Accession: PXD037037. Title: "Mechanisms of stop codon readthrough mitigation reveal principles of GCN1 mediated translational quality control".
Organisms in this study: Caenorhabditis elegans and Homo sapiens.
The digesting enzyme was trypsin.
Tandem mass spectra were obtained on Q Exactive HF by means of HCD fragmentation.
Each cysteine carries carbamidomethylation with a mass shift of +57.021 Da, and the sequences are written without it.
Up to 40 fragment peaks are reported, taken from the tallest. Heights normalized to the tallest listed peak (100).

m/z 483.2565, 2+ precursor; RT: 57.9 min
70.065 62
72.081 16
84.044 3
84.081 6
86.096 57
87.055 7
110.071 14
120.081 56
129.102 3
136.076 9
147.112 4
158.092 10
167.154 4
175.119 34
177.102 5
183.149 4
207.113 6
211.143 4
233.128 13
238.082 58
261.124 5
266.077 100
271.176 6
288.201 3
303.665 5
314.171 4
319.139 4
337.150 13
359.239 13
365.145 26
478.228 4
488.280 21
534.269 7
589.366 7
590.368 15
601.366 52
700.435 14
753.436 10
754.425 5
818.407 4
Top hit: GGYSIEALR (confidence 99%)
Calculated mass: 964.4978 Da; Error: +0.7 ppm; Organism: Caenorhabditis elegans; Measured neutral mass: 964.498 Da; Residues the ladder does not order: G1-S4
Fragment matches:
70.065 62 unassigned
72.081 16 unassigned
84.044 3 immonium E-H2O
84.081 6 unassigned
86.096 57 immonium L/I
87.055 7 a2
110.071 14 unassigned
120.081 56 unassigned
129.102 3 unassigned
136.076 9 immonium Y
147.112 4 unassigned
158.092 10 y1-NH3
167.154 4 unassigned
175.119 34 y1
177.102 5 unassigned
183.149 4 unassigned
207.113 6 unassigned
211.143 4 unassigned
233.128 13 unassigned
238.082 58 unassigned
261.124 5 unassigned
266.077 100 unassigned
271.176 6 y2-NH3
288.201 3 y2
303.665 5 unassigned
314.171 4 internal IEA
319.139 4 unassigned
337.150 13 a4
359.239 13 y3
365.145 26 b4
478.228 4 b5
488.280 21 y4
534.269 7 unassigned
589.366 7 unassigned
590.368 15 unassigned
601.366 52 y5
700.435 14 unassigned
753.436 10 unassigned
754.425 5 unassigned
818.407 4 unassigned